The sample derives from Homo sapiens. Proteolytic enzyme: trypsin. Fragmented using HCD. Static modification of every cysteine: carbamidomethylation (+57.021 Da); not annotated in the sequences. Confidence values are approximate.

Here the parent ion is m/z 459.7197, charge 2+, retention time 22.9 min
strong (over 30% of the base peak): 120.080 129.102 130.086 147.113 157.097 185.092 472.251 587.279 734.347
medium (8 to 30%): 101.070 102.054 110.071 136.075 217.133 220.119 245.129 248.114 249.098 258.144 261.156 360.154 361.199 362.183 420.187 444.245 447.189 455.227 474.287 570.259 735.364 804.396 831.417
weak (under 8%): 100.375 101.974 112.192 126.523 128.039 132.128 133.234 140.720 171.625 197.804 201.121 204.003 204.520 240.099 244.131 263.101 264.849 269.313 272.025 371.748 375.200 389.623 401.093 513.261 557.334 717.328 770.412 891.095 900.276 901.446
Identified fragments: Imm-F = 120.08 | y1-H2O = 129.10 | y1-NH3 = 130.09 | y1 = 147.11 | a2 = 157.10 | b2 = 185.09 | internal PF-CO = 217.13 | y2-NH3 = 244.13 | internal PF = 245.13 | y2 = 261.16 | internal FD = 263.10 | internal PFD = 360.15 | y3 = 375.20 | b4 = 447.19 | y4-NH3 = 455.23 | y4 = 472.25 | y5 = 587.28 | y6-NH3 = 717.33 | y6 = 734.35
Call: SPFDPNNK - 0.99
Elemental formula: C40H59N11O14; Monoisotopic mass: 917.4243 Da; Mass error: +0.6 ppm; Explained intensity: 62%; Backbone bonds with an ion: 6 of 7; Precursor neutral mass: 917.425 Da; Residues the ladder does not order: S1-P2